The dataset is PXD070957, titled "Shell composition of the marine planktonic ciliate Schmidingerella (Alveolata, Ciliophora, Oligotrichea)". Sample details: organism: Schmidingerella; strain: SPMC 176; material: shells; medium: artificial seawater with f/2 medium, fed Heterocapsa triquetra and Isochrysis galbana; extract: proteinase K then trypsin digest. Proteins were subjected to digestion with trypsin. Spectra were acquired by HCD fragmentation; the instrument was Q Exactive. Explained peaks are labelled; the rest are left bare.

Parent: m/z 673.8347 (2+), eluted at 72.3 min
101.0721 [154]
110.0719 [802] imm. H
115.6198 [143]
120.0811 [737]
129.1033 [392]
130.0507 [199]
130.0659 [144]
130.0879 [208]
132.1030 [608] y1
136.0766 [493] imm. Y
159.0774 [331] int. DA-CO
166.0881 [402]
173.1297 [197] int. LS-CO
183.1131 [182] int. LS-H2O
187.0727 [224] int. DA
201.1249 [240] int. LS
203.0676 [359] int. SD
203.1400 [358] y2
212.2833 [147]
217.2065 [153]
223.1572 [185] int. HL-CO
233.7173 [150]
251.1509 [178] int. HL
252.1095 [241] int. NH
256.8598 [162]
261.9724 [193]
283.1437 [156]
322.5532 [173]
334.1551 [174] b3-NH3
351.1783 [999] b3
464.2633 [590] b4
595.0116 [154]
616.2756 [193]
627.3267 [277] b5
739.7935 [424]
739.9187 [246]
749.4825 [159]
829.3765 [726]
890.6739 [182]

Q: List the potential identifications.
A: VNHLYSDLSDAL
ID confidence: 99%

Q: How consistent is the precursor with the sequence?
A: The m/z calculates to 673.8330, so the error is +2.6 ppm.

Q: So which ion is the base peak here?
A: m/z 351.1783 is identified as b3, representing the first 3 residues (VNH), charge 1+.